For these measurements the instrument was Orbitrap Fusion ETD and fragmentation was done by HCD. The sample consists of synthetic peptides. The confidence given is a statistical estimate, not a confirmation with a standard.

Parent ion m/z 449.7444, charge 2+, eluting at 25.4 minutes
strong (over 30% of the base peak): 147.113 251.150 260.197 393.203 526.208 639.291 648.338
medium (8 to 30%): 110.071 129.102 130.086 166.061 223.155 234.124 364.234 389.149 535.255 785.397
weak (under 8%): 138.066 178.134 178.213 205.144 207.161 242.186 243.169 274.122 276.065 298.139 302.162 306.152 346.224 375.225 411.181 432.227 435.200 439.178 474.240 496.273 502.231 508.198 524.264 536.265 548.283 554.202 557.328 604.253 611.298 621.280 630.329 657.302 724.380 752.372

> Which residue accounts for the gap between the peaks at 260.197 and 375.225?
Delta = 115.028; match: aspartate (D) (residue mass 115.027).

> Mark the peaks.
147.113 is y1 +K, 260.197 is y2 +I, 375.225 is y3 +D, 535.255 is y4 +C(cam), 648.338 is y5 +L, 785.397 is y6 +H, 393.203 is y6^2, 251.150 is b2 +LH, 364.234 is b3 +L, 524.264 is b4 +C(cam), 639.291 is b5 +D, 752.372 is b6 +I, 129.102 is y1-H2O, 130.086 is y1-NH3, 242.186 is y2-H2O, 243.169 is y2-NH3, 630.329 is y5-H2O, 346.224 is b3-H2O, 621.280 is b5-H2O, 223.155 is a2, 496.273 is a4, 611.298 is a5, 724.380 is a6, 274.122 is internal-LC(cam), 276.065 is internal-C(cam)D, 389.149 is internal-LC(cam)D, 411.181 is internal-HLC(cam), 502.231 is internal-LC(cam)DI, 526.208 is internal-HLC(cam)D, 110.071 is H immonium

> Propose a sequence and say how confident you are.
LHLC(cam)DIK
Confidence: 99%
Runners-up: -